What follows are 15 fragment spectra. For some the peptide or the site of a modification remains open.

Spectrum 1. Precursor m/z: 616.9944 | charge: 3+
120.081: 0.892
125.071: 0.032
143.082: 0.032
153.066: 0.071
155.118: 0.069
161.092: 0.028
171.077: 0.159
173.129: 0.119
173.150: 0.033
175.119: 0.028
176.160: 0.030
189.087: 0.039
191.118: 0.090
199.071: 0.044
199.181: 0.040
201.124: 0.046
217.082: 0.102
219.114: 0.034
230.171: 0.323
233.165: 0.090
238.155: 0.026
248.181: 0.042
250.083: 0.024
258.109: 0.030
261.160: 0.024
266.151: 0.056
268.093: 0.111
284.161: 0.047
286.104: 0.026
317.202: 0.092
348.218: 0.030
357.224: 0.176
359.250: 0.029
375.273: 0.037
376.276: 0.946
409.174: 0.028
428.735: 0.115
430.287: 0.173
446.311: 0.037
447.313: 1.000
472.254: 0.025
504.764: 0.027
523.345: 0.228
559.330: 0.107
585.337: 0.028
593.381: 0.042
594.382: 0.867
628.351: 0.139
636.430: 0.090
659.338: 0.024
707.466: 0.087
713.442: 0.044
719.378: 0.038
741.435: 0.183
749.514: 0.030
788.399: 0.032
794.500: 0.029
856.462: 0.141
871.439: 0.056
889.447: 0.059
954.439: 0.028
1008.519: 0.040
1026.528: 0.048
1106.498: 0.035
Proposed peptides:
#1 [TMT6plex]-SLES[Phospho]LDTSLFAK[TMT6plex] (0.99)
Fragment assignments:
y1 +K[TMT6plex]	376.276
y2 +A	447.313
y3 +F	594.382
y4 +L	707.466
y5 +S	794.500
b1 +[TMT6plex]-S	317.202
b2 +L	430.287
b3 +E	559.330
b6 +S[Phospho]LD	954.439
y1-NH3	359.250
b4-H3PO4	628.351
b5-H3PO4	741.435
b6-H3PO4	856.462
internal-TS-CO	161.092
internal-TS-H2O	171.077
internal-SL-CO	173.129
internal-TS	189.087
internal-FA-CO	191.118
internal-DT-H2O	199.071
internal-SL	201.124
internal-DT	217.082
internal-FA	219.114
internal-LF-CO	233.165
internal-LF	261.160
F immonium	120.081
cleaved tag	230.171

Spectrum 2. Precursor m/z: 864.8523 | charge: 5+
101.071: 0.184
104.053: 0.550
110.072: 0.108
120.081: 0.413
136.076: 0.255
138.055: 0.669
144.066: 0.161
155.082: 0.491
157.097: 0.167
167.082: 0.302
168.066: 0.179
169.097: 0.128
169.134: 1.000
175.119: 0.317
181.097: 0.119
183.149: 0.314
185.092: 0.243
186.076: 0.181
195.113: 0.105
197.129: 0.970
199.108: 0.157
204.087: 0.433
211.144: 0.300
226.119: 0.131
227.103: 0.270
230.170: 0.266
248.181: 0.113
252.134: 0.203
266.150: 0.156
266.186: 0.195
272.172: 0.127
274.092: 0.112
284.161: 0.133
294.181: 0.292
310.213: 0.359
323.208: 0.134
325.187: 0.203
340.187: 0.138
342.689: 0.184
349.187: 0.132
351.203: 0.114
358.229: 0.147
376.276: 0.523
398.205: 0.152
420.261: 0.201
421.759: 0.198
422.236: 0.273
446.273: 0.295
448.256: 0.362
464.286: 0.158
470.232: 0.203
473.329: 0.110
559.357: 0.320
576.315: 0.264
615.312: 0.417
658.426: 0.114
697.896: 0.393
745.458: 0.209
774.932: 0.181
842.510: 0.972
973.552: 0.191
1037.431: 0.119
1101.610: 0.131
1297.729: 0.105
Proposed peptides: not identified

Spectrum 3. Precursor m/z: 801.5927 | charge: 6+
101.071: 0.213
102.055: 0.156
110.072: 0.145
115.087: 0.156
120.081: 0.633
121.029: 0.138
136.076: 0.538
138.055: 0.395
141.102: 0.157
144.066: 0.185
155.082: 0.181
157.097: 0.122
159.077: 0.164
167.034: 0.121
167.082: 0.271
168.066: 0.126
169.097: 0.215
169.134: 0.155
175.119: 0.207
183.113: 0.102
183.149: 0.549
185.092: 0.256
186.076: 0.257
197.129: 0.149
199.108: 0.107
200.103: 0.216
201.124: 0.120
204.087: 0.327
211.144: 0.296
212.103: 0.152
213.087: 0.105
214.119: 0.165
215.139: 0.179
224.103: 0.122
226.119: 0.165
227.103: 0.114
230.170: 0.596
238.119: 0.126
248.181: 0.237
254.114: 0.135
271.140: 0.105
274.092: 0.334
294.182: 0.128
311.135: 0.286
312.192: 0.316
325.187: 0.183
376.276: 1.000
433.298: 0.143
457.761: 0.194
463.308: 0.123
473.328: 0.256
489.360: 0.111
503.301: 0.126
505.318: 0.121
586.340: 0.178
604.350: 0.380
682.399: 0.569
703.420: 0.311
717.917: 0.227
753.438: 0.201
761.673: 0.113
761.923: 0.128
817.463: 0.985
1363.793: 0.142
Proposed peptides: no confident match

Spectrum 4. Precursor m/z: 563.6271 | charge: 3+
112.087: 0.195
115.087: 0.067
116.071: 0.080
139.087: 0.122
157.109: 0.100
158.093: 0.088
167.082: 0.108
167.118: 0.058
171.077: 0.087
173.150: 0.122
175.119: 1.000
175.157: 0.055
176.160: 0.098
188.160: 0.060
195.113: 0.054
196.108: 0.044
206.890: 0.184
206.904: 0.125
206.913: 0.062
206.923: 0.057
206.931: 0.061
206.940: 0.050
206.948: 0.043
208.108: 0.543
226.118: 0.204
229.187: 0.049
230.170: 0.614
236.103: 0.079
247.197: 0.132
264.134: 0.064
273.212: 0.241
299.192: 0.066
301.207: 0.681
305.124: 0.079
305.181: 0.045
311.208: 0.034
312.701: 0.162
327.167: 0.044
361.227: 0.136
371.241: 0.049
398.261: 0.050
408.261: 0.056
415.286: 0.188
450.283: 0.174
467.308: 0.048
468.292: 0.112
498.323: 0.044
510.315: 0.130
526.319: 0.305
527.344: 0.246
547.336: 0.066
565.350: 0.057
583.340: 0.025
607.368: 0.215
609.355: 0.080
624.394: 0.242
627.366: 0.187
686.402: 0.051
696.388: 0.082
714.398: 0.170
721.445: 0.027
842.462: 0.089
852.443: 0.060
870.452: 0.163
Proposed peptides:
#1 [TMT6plex]-APQTSSS[Phospho]PPPVRR (0.85)
#2 [TMT6plex]-APQTSS[Phospho]SPPPVRR (0.10)
Fragment assignments under the best match:
y1 +R	175.119
y4 +PVR	527.344
y5 +P	624.394
y5 2+	312.701
y6 +P	721.445
y6 2+	361.227
b1 +[TMT6plex]-A	301.207
b2 +P	398.261
b3 +Q	526.319
b4 +T	627.366
b5 +S	714.398
y1-H2O	157.109
y1-NH3	158.093
y4-NH3	510.315
y5-NH3	607.368
b4-H2O	609.355
b5-H2O	696.388
b7-H3PO4	870.452
a1	273.212
a3	498.323
a5	686.402
internal-PP-CO	167.118
internal-PP	195.113
internal-PQ	226.118
internal-PQT	327.167
internal-PPVR	450.283
internal-PPPVR	547.336
R-NH3 immonium	112.087
cleaved tag	230.170

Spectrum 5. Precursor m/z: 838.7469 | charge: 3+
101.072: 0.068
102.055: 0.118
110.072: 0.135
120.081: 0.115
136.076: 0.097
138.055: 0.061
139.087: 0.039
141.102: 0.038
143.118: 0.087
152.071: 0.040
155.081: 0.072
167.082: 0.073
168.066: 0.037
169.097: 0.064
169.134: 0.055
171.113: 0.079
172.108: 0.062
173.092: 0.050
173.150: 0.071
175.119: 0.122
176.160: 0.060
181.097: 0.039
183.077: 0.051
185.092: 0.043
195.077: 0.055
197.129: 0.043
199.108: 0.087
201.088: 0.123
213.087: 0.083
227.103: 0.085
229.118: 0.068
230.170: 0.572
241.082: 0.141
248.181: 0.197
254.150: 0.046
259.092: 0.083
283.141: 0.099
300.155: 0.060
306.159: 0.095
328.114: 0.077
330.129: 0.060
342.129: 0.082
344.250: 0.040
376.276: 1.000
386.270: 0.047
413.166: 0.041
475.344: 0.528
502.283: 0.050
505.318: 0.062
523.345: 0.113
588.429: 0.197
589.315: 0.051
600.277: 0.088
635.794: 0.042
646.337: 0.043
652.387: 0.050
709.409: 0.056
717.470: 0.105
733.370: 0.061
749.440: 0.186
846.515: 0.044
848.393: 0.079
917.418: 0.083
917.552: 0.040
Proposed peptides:
#1 [TMT6plex]-NGTSGSDS[Phospho]PGQAVEAEEIVK[TMT6plex] selected as M+1 (0.99)
Fragment assignments:
y1 +K[TMT6plex]	376.276
y2 +V	475.344
y3 +I	588.429
y4 +E	717.470
y5 +E	846.515
y6 +A	917.552
b3 +[TMT6plex]-NGT	502.283
b4 +S	589.315
b5 +G	646.337
b6 +S	733.370
b7 +D	848.393
b8-H3PO4	917.418
internal-PGQ	283.141
internal-AVE	300.155
internal-EAE	330.129
Q immonium	101.072
E immonium	102.055
cleaved tag	230.170

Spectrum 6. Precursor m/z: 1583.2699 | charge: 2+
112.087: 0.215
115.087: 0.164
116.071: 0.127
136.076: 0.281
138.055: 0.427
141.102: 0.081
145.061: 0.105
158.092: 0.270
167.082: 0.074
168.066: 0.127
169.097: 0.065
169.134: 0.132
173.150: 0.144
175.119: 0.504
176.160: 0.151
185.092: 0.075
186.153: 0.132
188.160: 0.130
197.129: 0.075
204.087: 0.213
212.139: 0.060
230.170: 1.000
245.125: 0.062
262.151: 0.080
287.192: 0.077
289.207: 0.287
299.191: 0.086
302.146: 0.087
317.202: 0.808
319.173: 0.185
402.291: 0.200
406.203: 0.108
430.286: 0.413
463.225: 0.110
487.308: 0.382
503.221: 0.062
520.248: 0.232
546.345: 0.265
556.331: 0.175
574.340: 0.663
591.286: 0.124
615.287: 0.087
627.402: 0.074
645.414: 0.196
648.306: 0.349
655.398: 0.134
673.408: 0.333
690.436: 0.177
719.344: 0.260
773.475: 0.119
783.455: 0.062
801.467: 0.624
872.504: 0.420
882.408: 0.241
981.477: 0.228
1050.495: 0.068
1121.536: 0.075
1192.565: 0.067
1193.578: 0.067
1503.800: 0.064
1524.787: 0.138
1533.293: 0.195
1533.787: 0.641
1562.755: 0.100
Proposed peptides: unassigned

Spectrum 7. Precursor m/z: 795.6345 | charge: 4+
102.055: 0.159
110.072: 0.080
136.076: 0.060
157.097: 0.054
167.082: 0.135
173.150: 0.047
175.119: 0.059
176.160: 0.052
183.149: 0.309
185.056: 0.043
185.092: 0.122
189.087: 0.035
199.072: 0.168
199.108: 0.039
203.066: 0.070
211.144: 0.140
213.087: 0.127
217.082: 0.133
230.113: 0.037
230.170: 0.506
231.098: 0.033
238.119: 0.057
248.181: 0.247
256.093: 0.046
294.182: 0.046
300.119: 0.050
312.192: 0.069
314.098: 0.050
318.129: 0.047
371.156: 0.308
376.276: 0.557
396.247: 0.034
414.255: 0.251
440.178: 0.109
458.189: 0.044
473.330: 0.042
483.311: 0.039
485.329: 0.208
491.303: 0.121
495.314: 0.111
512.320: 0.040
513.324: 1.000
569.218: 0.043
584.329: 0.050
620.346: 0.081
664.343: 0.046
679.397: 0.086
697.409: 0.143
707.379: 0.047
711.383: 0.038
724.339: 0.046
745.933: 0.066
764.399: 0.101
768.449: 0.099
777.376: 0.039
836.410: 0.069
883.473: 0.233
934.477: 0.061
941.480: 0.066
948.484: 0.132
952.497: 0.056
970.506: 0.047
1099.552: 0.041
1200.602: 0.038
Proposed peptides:
#1 [TMT6plex]-PSVPSADSETPLTQDRPGS[Phospho]PSGSEDK[TMT6plex] (0.95)
Fragment assignments:
y1 +K[TMT6plex]	376.276
y2 +D	491.303
y3 +E	620.346
y4 +S	707.379
y5 +G	764.399
y7 +PS	948.484
b2 +[TMT6plex]-PS	414.255
b3 +V	513.324
b5 +PS	697.409
b6 +A	768.449
b7 +D	883.473
b8 +S	970.506
b9 +E	1099.552
b10 +T	1200.602
y11-H3PO4 2+	664.343
y14-H3PO4 2+	836.410
y16-H3PO4 2+	941.480
b2-H2O	396.247
b3-H2O	495.314
b5-H2O	679.397
b8-H2O	952.497
a3	485.329
internal-PS-CO	157.097
internal-PS-H2O	167.082
internal-PL-CO	183.149
internal-DS-H2O	185.056
internal-PS	185.092
internal-SE-CO	189.087
internal-SE-H2O	199.072
internal-TP	199.108
internal-DS	203.066
internal-PL	211.144
internal-ET-H2O	213.087
internal-SE	217.082
internal-TQ	230.113
internal-ET	231.098
internal-TPL-H2O	294.182
internal-SET-H2O	300.119
internal-TPL	312.192
internal-SET	318.129
internal-PSAD	371.156
internal-PSADS	458.189
internal-PLTQDR	711.383
E immonium	102.055
cleaved tag	230.170

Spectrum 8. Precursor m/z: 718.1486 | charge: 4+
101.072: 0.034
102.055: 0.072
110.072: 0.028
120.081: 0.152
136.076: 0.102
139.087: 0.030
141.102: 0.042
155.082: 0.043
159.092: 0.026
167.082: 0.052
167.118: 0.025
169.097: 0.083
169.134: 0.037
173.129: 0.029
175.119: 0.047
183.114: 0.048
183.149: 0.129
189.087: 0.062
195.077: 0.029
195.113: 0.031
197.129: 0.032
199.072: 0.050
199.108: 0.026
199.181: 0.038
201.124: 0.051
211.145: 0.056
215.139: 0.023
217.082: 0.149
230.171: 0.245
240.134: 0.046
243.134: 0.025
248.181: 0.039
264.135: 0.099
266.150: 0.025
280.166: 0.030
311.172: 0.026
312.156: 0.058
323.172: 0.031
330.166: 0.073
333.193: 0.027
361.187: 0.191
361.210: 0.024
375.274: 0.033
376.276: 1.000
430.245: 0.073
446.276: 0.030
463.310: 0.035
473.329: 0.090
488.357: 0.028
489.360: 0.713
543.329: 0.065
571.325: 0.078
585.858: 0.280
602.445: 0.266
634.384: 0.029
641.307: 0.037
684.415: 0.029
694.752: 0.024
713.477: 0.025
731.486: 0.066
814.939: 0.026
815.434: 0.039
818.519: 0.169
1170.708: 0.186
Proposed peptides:
#1 [TMT6plex]-MLGQK[TMT6plex]AT[Phospho]PPPS[Phospho]PLLSELLK[TMT6plex] selected as M+2 (0.99)
Fragment assignments:
y1 +K[TMT6plex]	376.276
y2 +L	489.360
y3 +L	602.445
y4 +E	731.486
y5 +S	818.519
b1 +[TMT6plex]-M	361.210
y4-H2O	713.477
b7-H3PO4	1170.708
b7-H3PO4 2+	585.858
b8-H3PO4 2+	634.384
b11-H3PO4 2+	814.939
internal-PP-CO	167.118
internal-LS-CO	173.129
internal-LS-H2O	183.114
internal-PL-CO	183.149
internal-SE-CO	189.087
internal-PP	195.113
internal-SE-H2O	199.072
internal-LS	201.124
internal-PL	211.145
internal-EL-CO	215.139
internal-SE	217.082
internal-EL	243.134
internal-LSE-H2O	312.156
internal-LSE	330.166
Q immonium	101.072
E immonium	102.055
cleaved tag	230.171
b11-H3PO4 2+ iso1	815.434

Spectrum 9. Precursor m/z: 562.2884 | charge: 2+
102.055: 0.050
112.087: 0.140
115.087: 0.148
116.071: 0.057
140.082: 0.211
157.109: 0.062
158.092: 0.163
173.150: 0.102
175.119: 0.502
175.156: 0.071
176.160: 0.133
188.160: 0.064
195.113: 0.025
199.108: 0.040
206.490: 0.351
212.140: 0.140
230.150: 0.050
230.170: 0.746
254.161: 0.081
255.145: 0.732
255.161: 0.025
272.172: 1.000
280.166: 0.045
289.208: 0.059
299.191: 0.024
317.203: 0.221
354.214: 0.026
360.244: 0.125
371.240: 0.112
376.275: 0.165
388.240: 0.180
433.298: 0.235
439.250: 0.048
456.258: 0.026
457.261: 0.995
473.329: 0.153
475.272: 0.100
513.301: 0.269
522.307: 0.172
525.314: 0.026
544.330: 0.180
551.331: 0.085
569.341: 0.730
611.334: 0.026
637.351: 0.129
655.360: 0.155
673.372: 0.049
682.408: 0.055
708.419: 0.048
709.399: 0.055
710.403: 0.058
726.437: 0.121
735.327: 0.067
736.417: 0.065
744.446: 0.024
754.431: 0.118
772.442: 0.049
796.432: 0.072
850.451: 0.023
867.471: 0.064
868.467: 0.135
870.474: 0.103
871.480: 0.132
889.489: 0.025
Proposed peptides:
#1 [TMT6plex]-SAS[Phospho]PTVPR (0.99)
Fragment assignments:
y1 +R	175.119
y2 +P	272.172
y3 +V	371.240
y5 +PT	569.341
b1 +[TMT6plex]-S	317.203
b2 +A	388.240
y1-H2O	157.109
y1-NH3	158.092
y2-H2O	254.161
y2-NH3	255.145
y3-NH3	354.214
y5-H2O	551.331
y7-H3PO4	709.399
b3-H3PO4	457.261
b5-H3PO4	655.360
b5-H2O	735.327
b6-H3PO4	754.431
a1	289.208
a2	360.244
parent-H3PO4 2+	513.301
internal-PT	199.108
R-NH3 immonium	112.087
cleaved tag	230.170
y2-H2O iso1	255.161

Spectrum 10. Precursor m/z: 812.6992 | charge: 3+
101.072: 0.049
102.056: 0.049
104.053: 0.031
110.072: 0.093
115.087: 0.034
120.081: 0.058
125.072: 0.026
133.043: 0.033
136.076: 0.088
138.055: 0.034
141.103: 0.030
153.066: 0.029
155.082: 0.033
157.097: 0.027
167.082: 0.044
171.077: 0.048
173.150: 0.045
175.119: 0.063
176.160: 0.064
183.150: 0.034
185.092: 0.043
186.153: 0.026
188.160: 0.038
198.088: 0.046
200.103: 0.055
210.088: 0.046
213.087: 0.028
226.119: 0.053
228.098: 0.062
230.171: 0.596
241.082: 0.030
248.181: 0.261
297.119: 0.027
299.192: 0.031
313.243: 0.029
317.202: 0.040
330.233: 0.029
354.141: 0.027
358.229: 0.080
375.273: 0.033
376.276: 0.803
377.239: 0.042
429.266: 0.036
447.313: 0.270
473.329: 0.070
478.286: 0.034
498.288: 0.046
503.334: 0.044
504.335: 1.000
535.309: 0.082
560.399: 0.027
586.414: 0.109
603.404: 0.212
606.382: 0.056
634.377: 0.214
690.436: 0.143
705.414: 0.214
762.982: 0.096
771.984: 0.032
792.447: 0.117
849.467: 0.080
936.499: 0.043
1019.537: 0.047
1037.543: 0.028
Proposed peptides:
#1 [TMT6plex]-FTGVASGSTGS[Phospho]TGS[Phospho]C[Carbamidomethyl]SVGAK[TMT6plex] (0.40)
#2 [TMT6plex]-FTGVASGSTGS[Phospho]T[Phospho]GSC[Carbamidomethyl]SVGAK[TMT6plex] (0.25)
#3 [TMT6plex]-FTGVASGSTGST[Phospho]GS[Phospho]C[Carbamidomethyl]SVGAK[TMT6plex] (0.20)
Fragment assignments under the best match:
y1 +K[TMT6plex]	376.276
y2 +A	447.313
y3 +G	504.335
y4 +V	603.404
y5 +S	690.436
b1 +[TMT6plex]-F	377.239
b2 +T	478.286
b3 +G	535.309
b4 +V	634.377
b5 +A	705.414
b6 +S	792.447
b7 +G	849.467
b8 +S	936.499
b9 +T	1037.543
b9-H2O	1019.537
a4	606.382
internal-GV	157.097
F immonium	120.081
C(cam) immonium	133.043
cleaved tag	230.171

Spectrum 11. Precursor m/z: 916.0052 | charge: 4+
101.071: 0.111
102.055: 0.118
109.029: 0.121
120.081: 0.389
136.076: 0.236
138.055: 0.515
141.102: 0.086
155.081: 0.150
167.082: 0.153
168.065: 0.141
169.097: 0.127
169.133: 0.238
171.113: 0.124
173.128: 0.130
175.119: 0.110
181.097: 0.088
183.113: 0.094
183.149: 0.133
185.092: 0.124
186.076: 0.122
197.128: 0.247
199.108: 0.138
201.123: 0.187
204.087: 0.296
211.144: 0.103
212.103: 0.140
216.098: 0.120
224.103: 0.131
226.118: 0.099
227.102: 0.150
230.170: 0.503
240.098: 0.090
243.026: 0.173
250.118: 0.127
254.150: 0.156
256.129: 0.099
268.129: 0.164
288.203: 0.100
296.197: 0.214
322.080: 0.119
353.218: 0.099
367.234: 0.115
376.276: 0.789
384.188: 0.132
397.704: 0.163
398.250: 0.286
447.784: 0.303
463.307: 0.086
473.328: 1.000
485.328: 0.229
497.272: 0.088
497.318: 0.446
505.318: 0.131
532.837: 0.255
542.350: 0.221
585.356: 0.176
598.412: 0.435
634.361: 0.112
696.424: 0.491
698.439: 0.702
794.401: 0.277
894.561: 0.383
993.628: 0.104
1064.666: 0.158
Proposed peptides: unidentified

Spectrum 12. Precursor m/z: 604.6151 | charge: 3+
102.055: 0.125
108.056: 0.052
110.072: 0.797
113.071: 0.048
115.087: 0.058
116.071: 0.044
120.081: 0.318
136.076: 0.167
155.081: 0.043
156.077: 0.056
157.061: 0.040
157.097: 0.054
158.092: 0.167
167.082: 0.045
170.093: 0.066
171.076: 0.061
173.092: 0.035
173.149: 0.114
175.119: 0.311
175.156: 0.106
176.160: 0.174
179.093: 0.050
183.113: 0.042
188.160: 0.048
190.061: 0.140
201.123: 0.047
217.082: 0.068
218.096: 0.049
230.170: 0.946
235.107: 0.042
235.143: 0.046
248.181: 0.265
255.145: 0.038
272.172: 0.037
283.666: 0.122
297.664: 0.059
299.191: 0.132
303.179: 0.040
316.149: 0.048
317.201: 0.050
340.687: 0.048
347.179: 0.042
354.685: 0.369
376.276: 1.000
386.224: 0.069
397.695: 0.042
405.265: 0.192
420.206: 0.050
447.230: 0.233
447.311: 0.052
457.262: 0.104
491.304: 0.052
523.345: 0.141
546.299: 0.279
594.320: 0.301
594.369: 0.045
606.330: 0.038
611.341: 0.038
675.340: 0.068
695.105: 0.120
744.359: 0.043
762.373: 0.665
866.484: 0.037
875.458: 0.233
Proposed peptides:
#1 [TMT6plex]-TGS[Phospho]HNMLSEVANSR (0.60)
#2 [TMT6plex]-T[Phospho]GSHNMLSEVANSR (0.40)
Fragment assignments under the best match:
y1 +R	175.119
y4 +ANS	447.230
y5 +V	546.299
y6 +E	675.340
y7 +S	762.373
y8 +L	875.458
y1-NH3	158.092
y7-H2O	744.359
b3-H3PO4	457.262
b4-H3PO4	594.320
b4-H3PO4 2+	297.664
b5-H3PO4 2+	354.685
b6-H3PO4 2+	420.206
internal-SEV	316.149
E immonium	102.055
H immonium	110.072
cleaved tag	230.170

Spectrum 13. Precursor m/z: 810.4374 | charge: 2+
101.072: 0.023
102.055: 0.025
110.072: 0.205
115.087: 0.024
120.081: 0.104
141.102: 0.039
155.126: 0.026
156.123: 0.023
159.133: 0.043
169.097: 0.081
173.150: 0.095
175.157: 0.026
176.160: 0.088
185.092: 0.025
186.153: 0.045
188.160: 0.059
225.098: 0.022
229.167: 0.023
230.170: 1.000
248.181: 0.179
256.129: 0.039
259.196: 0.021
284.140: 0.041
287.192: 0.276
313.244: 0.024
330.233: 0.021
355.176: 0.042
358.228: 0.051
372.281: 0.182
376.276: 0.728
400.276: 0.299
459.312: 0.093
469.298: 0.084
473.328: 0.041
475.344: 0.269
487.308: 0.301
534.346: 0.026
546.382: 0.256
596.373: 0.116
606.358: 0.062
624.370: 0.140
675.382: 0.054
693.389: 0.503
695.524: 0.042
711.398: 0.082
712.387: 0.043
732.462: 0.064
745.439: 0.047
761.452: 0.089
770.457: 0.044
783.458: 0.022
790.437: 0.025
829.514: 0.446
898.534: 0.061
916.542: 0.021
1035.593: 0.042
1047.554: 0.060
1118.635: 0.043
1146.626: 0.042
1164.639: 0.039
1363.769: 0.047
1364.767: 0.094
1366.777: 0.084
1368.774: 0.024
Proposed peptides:
#1 [TMT6plex]-GLSHS[Phospho]PWAVK[TMT6plex] (0.99)
Fragment assignments:
y1 +K[TMT6plex]	376.276
y2 +V	475.344
y3 +A	546.382
y4 +W	732.462
y5 +P	829.514
b1 +[TMT6plex]-G	287.192
b2 +L	400.276
b3 +S	487.308
b4 +H	624.370
y6-H3PO4	898.534
y7-H3PO4	1035.593
b3-H2O	469.298
b4-H2O	606.358
b5-H3PO4	693.389
b6-H3PO4	790.437
b8-H3PO4	1047.554
b9-H3PO4	1146.626
a1	259.196
a2	372.281
a3	459.312
a4	596.373
parent-H3PO4 2+	761.452
internal-SH	225.098
internal-PW	284.140
internal-PWA	355.176
H immonium	110.072
cleaved tag	230.170

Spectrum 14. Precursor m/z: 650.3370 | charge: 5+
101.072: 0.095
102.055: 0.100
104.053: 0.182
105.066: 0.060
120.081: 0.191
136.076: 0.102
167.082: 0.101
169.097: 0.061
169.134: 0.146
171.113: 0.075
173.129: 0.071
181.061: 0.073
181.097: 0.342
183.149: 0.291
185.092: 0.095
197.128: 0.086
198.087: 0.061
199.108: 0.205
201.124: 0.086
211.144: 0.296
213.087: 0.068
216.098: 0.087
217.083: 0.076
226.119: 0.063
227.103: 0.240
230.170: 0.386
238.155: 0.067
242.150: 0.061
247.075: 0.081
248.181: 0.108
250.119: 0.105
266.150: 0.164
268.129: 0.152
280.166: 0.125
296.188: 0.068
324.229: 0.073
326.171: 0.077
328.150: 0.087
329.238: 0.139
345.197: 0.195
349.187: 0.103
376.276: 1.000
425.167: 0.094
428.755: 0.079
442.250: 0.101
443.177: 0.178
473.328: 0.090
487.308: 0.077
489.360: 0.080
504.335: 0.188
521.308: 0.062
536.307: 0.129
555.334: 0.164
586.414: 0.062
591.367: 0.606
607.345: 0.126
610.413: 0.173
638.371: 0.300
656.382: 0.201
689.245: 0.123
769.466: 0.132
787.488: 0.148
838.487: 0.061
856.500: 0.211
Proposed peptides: unknown

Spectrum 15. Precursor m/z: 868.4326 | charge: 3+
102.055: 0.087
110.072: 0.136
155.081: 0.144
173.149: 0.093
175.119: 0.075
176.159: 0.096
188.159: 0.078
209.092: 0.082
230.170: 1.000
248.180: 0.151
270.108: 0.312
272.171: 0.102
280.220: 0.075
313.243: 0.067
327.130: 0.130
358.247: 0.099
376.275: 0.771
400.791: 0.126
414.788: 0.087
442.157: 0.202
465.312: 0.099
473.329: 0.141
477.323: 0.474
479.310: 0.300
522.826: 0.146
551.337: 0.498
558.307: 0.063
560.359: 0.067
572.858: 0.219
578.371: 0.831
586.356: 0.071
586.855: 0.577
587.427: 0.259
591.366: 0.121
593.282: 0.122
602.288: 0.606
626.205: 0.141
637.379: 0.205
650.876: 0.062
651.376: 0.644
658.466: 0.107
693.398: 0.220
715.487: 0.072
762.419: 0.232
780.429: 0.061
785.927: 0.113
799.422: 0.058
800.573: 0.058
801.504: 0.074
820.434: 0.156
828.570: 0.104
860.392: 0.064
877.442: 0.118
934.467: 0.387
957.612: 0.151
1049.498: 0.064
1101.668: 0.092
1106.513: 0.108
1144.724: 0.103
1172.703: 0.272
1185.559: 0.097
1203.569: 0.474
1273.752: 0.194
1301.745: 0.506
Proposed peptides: no peptide assigned

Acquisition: The material is from Homo sapiens. Recorded on Q Exactive.